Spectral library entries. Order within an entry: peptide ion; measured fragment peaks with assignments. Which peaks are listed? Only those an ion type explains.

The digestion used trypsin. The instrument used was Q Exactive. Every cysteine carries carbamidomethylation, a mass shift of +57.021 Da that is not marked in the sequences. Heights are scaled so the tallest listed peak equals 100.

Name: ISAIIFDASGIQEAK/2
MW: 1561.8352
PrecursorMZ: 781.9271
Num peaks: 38
101.0715 10 imm Q
102.0553 5 imm E
120.0811 25 imm F
129.1024 24 y1-H2O
130.0868 8 y1-NH3
147.1125 15 y1
157.1337 23 int AI-CO
159.0764 5 int SA
173.1284 5 a2
183.1131 55 b2-H2O
185.1280 4 int AI
199.1808 11 int II-CO
200.1390 15 y2-H2O
201.1231 18 b2
218.1507 3 y2
227.1753 5 int II
254.1503 100 b3-H2O
258.1078 7 int QE
263.1013 3 int FD
272.1606 78 b3
329.1822 4 y3-H2O
331.1236 3 int DASG
334.1421 3 int FDA
347.1917 12 y3
357.2485 31 a4
367.2330 5 b4-H2O
376.1859 7 int IFD
385.2444 23 b4
457.2394 9 y4-H2O
458.2239 20 y4-NH3
475.2498 19 y4
645.3632 6 y6
646.3547 5 y12²⁺
732.3875 7 y7
803.4236 27 y8
918.4485 28 y9
1065.5149 35 y10
1178.5981 11 y11
Confidence: very high, 99%

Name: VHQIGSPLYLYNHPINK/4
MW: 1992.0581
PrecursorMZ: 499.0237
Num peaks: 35
110.0721 38 imm H
129.1028 22 y1-H2O
130.0868 6 y1-NH3
136.0761 100 imm Y
147.1133 8 y1
183.1494 28 int PL-CO
209.1398 3 a2
211.1447 15 int PL
224.1147 3 int NH-CO
235.1209 4 int HP
237.1353 30 b2
244.1292 5 y2-NH3
249.1604 40 int LY-CO
252.1089 4 int NH
261.1564 21 y2
266.1254 10 int HQ
277.1553 12 int LY
325.1884 5 int PIN
365.1944 26 b3
374.2081 3 int PLY
415.1742 8 int YNH
450.2869 12 a4
454.2700 2 y4-NH3
462.2496 3 int NHPI
471.2939 32 y4
478.2780 5 b4
528.2588 3 int LYNH
535.3003 5 b5
594.3345 4 a6
604.3226 22 b6-H2O
608.3525 4 y5
622.3328 18 b6
722.4034 7 y6
885.4604 28 y7
998.5414 23 y8
Confidence: very high, 99%

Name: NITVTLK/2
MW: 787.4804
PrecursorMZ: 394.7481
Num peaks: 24
129.1023 37 y1-H2O
130.0863 28 y1-NH3
147.1128 52 y1
173.1286 32 int TV-CO
183.1133 35 int TV-H2O
187.1442 23 int IT-CO
197.1287 4 int IT-H2O
200.1397 100 a2
201.1237 30 int TV
211.1087 2 b2-NH3
215.1399 9 int IT
228.1347 6 b2
242.1865 4 y2-H2O
260.1973 32 y2
284.1608 25 int TVT-H2O
302.1713 26 int TVT
311.1726 2 b3-H2O
343.2343 3 y3-H2O
361.2448 49 y3
415.2571 2 int ITVT
460.3138 17 y4
543.3512 3 y5-H2O
561.3618 42 y5
674.4479 2 y6
Confidence: very high, 99%

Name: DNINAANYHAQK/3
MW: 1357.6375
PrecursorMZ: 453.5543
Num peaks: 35
110.0707 51 imm H
115.0866 18 int AA-CO
129.1024 40 y1-H2O
130.0861 24 y1-NH3
136.0759 38 imm Y
143.0817 7 int AA
147.1132 30 y1
158.0929 46 int NA-CO
186.0875 35 int NA
200.1396 17 int NI-CO
202.0831 31 a2
209.1035 19 int HA
212.0672 26 b2-H2O
213.0504 31 b2-NH3
228.1337 8 int NI
230.0775 100 b2
257.1250 7 int NAA
257.1611 8 y2-H2O
258.1444 10 y2-NH3
301.1288 8 int YH
337.1630 5 int HAQ
343.1624 5 b3
346.2084 31 y3
380.6885 6 y6²⁺
407.6929 6 y7-NH3²⁺
415.1697 5 int NYH
416.2045 8 y7²⁺
483.2676 32 y4
486.2105 10 int ANYH
622.3136 36 y11²⁺
646.3268 13 y5
743.3449 6 y6-NH3
760.3680 33 y6
831.3989 11 y7
902.4347 7 y8
Confidence: very high, 99%

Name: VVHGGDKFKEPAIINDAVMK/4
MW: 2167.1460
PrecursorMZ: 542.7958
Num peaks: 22
110.0716 100 imm H
120.0811 43 imm F
129.1023 38 y1-H2O
130.0862 17 y1-NH3
147.1127 34 y1
171.1494 10 a2
230.0768 10 int GGD
278.1542 11 y2
282.1795 3 int PAI
286.1391 3 int DAV
301.1148 19 int NDA
336.2029 9 b3
343.1613 2 int IND
377.2224 5 y3
400.1813 3 int NDAV
448.2593 7 y4
563.2911 5 y5
677.3246 18 y6
790.4172 6 y7
1084.5865 12 parent²⁺
1097.5679 3 b10
1265.6510 6 b12
Confidence: very high, 99%